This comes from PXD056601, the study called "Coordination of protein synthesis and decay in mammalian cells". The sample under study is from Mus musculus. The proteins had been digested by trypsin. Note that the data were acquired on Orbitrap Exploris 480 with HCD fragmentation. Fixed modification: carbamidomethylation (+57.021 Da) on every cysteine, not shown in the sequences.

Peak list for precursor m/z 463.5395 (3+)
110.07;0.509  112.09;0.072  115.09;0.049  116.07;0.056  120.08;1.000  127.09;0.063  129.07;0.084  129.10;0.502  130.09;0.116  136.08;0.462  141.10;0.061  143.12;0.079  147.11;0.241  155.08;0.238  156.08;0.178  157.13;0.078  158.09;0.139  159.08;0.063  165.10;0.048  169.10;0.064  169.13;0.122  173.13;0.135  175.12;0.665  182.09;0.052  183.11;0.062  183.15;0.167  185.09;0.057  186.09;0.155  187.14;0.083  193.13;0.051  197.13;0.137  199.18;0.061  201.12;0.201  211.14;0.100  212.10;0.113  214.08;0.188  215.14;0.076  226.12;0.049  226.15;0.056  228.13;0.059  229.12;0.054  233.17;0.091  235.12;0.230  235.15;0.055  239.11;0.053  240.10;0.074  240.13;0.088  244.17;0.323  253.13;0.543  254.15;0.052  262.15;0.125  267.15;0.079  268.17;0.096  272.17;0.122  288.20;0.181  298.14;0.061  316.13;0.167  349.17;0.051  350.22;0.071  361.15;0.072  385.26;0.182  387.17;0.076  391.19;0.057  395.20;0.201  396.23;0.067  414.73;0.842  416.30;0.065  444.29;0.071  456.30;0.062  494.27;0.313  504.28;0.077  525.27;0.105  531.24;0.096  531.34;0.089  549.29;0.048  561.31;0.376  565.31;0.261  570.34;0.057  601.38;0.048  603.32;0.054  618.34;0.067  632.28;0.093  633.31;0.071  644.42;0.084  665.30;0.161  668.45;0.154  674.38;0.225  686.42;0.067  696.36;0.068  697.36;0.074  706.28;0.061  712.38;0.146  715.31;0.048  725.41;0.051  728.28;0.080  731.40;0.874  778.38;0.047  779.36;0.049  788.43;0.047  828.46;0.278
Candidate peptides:
#1 GAGNCPECGTPLR, 90%
Modified residues: only the fixed ones
Formula: C54H89N19O20S2
Calculated monoisotopic mass: 1387.5973 Da
Matched intensity: 10%
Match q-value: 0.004
Protein match: CDK-activating kinase assembly factor MAT1 (Mnat1, P51949)
Organism: Mus musculus
Stretches of unproven order: G1-A2, N4-T10
Interpreted peaks:
175.12  y(1)
288.20  y(2)
385.26  y(3)
193.13  y(3) 2+
129.07  b(2)
186.09  b(3)
158.09  a(3)
112.09  imm(R-NH3)